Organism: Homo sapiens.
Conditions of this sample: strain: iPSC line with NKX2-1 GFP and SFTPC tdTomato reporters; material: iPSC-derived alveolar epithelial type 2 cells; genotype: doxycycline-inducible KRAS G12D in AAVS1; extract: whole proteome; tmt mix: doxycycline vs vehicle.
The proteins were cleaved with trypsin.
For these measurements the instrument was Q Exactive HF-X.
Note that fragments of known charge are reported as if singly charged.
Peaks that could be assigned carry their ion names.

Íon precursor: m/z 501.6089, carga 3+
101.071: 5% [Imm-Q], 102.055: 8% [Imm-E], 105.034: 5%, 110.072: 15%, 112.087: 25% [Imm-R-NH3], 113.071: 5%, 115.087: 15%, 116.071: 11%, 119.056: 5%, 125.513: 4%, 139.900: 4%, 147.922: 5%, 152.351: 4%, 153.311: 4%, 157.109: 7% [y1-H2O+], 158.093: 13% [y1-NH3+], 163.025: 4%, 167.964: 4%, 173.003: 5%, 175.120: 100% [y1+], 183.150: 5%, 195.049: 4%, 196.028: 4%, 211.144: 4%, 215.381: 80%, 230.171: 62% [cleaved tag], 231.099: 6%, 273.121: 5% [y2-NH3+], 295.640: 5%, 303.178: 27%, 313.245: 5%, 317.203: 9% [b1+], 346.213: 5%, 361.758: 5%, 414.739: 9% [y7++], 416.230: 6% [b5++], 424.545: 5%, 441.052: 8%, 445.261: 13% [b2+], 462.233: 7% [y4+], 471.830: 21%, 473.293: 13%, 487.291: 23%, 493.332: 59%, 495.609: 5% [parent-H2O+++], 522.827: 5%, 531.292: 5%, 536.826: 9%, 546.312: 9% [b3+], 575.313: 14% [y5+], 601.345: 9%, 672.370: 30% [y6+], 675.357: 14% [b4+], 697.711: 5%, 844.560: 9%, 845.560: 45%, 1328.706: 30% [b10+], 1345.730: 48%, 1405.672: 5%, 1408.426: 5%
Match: (+229.16)-SQTERPLATDR, probability 99%
Mods: a TMT 6/10/11-plex tag on the N-terminus
Molecular formula: C59[13C]4H108N19[15N]O22
Bonds covered: 8 of 10
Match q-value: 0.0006
From protein: Signal-induced proliferation-associated 1-like protein 1 (SIPA1L1, O43166)
Organism: Homo sapiens
Order not shown by the fragments: A8-D10